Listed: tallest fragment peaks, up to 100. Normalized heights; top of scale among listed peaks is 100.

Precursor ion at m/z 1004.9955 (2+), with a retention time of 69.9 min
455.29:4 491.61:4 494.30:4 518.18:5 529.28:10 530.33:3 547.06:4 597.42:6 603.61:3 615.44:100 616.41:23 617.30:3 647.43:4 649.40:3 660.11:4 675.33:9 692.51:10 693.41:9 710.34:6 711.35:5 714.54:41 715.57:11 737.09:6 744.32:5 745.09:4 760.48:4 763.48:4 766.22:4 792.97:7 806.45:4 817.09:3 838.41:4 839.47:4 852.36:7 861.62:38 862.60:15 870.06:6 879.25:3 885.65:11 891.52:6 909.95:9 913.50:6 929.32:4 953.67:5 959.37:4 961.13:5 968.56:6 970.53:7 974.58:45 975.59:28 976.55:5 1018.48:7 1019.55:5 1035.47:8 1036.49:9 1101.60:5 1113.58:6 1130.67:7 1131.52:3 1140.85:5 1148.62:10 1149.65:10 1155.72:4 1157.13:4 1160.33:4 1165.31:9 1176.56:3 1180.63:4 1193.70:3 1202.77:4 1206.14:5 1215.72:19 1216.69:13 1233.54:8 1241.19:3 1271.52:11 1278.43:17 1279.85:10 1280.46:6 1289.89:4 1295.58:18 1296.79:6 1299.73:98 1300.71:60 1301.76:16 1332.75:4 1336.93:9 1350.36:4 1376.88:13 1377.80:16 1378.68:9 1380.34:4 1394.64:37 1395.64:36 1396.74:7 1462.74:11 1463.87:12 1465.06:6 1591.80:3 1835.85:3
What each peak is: [(615.44, "y5"), (714.54, "y6"), (861.62, "y7"), (974.58, "y8"), (1202.77, "y10"), (1299.73, "y11"), (1462.74, "y12"), (1591.80, "y13"), (547.06, "b5"), (710.34, "b6"), (1035.47, "b9"), (1148.62, "b10"), (1295.58, "b11"), (1394.64, "b12"), (597.42, "y5-H2O"), (529.28, "b5-H2O"), (1018.48, "b9-NH3"), (616.41, "y5 isotope"), (715.57, "y6 isotope"), (862.60, "y7 isotope"), (975.59, "y8 isotope"), (1019.55, "b9-NH3 isotope"), (1300.71, "y11 isotope"), (1395.64, "b12 isotope")]
Best match: SNSEEYPDILFVPTLER - high, 99%
Mods: none; Formula: C90H137N21O31; Calculated mass: 2007.9789 Da; Matched intensity: 56%; Bonds covered: 8 of 16; Protein match: Uncharacterized protein (TCDM_10537, V5D2Y5); Organism: Trypanosoma cruzi; Neutral mass: 2007.976 Da; Order not shown by the fragments: S1-E4, D8-I9, P13-R17

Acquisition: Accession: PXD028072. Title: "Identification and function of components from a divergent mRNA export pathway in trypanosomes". Organism: Trypanosoma cruzi Dm28c. Sample conditions: strain: Dm28c; treatment: pull-down bait TceIF4AIII. Protein digestion was performed with trypsin. Instrument | LTQ Orbitrap XL ETD. Fragment masses are of low resolution, good to about 0.5 m/z.